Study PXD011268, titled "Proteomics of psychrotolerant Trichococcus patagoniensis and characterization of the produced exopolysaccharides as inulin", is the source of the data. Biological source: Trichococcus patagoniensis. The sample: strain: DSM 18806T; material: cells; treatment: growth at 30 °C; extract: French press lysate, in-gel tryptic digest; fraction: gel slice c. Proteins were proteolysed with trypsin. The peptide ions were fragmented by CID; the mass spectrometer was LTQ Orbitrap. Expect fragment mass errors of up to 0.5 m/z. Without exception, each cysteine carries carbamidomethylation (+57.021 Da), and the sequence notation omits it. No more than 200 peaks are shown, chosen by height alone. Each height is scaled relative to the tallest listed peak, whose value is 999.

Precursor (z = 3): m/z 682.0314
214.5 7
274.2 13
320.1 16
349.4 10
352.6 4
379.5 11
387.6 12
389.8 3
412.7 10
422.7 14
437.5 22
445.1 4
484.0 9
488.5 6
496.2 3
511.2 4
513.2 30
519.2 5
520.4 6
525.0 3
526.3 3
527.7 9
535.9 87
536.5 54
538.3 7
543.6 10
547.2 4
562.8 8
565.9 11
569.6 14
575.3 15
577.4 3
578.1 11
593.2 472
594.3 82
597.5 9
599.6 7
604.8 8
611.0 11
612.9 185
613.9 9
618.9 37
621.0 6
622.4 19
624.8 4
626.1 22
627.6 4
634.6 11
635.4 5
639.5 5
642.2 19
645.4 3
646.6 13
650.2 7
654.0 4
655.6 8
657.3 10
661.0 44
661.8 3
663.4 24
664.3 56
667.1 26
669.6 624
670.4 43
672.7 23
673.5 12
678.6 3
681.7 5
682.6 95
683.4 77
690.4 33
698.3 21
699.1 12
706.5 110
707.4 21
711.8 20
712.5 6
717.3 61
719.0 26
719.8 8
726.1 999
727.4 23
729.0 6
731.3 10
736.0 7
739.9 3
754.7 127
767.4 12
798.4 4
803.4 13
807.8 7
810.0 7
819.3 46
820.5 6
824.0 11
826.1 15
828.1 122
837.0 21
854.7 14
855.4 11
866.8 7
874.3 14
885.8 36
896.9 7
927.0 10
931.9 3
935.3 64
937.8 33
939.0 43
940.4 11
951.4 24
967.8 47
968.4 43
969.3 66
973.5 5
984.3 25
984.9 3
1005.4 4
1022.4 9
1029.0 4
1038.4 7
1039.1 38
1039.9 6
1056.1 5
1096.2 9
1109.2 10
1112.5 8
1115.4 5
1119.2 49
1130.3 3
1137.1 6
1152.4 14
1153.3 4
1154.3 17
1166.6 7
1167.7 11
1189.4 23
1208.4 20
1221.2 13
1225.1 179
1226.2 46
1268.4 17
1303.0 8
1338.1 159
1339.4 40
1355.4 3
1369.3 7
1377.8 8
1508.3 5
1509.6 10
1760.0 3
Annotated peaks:
y4 535.9
y5 593.2
y6 706.5
y11 1189.4
y17(2+) 937.8
b5 513.2
b9 968.4
b12(2+) 612.9
b13(2+) 669.6
b14(2+) 726.1
b15(2+) 754.7
b16(2+) 828.1
b17(2+) 885.8
b18(2+) 935.3
b9-NH3 951.4
b14-H2O(2+) 717.3
y5 M+1 594.3
y6 M+1 707.4
Interpretation: AVENVNDIIADAILGFDVR - confident
Elemental formula: C90H146N24O30; Monoisotopic mass: 2043.0637 Da; Mass error: +4.3 ppm; Explained intensity: 58%; Bonds covered: 11 of 18; From protein: Enolase (eno, A0A2T5IN80); Location: 67-85; Observed mass: 2043.072 Da